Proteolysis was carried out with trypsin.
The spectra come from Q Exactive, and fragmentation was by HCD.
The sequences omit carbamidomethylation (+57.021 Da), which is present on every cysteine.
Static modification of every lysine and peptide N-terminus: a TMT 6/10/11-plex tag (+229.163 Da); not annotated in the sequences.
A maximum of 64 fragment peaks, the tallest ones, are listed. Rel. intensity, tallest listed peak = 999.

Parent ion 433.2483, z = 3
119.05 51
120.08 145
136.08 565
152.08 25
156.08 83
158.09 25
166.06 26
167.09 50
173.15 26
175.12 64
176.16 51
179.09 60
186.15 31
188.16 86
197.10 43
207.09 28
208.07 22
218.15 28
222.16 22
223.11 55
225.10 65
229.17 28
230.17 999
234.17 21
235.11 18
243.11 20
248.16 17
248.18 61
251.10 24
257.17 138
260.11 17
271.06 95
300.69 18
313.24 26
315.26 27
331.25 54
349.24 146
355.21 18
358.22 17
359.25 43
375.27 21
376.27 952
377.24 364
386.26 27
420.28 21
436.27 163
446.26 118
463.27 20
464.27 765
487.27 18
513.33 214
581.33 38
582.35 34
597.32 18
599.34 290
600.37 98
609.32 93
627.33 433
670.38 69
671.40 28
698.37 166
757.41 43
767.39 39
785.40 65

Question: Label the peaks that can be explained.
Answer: 376.27 y1; 513.33 y2; 257.17 y2^2; 600.37 y3; 300.69 y3^2; 671.40 y4; 377.24 b1; 464.27 b2; 627.33 b3; 698.37 b4; 785.40 b5; 359.25 y1-NH3; 582.35 y3-H2O; 446.26 b2-H2O; 609.32 b3-H2O; 767.39 b5-H2O; 349.24 a1; 436.27 a2; 599.34 a3; 670.38 a4; 757.41 a5; 197.10 SH-CO internal; 207.09 SH-H2O internal; 223.11 SY-CO internal; 225.10 SH internal; 235.11 YA internal; 251.10 SY internal; 120.08 imm. F; 136.08 imm. Y; 230.17 whole tag

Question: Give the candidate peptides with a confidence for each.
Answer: FSYASHK (confidence 0.99)

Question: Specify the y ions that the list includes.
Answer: y1, y2, y3 and y4.

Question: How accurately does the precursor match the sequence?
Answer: -0.1 ppm, based on a calculated m/z of 433.2483.

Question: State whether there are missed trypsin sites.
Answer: Zero missed sites.